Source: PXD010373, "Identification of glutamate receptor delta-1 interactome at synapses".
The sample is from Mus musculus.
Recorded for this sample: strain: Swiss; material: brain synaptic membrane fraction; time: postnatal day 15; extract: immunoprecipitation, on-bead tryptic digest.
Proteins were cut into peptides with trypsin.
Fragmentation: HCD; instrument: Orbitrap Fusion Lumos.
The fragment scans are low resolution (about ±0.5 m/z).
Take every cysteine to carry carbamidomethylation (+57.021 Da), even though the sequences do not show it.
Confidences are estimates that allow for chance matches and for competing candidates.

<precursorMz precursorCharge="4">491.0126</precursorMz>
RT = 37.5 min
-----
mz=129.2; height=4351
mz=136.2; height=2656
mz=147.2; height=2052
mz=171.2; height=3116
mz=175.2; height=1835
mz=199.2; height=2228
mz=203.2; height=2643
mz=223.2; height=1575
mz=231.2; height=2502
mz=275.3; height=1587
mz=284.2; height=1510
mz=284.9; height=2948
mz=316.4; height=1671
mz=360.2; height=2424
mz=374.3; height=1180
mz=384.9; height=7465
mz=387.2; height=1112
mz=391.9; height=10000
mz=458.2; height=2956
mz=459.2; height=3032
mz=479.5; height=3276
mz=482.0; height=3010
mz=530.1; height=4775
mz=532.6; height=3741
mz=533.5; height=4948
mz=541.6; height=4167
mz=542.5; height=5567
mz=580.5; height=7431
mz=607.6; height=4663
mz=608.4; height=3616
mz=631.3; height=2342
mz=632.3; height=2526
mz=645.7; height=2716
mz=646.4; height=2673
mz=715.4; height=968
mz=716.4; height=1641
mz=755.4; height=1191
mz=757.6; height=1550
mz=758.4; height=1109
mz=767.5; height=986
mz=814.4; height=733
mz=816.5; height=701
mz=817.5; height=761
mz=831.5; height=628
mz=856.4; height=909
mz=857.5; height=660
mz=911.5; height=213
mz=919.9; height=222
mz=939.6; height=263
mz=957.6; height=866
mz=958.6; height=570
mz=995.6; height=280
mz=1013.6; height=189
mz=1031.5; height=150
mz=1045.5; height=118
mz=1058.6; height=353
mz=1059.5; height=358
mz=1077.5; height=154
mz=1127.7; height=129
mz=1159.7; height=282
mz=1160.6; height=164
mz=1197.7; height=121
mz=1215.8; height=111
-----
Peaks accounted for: 129.2 is y1-18 | 147.2 is y1 | 171.2 is a2 | 199.2 is b2 | 284.2 is y2 | 387.2 is y10^3 | 479.5 is y8^2 | 530.1 is y9^2 | 541.6 is y4 | 580.5 is y10^2 | 645.7 is y11^2 | 755.4 is y6 | 831.5 is y14^2 | 856.4 is y7 | 939.6 is y8-18 | 957.6 is y8 | 958.6 is y8 M+1 | 1058.6 is y9 | 1159.7 is y10 | 1160.6 is y10 M+1
Proposed peptides: {"VVTEEIMTTTTITEKHK": 0.99}
Molecular formula: C84H145N21O30S
Error: +1.3 ppm
Backbone bonds with an ion: 11 of 16
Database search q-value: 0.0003
Neutral mass: 1960.021 Da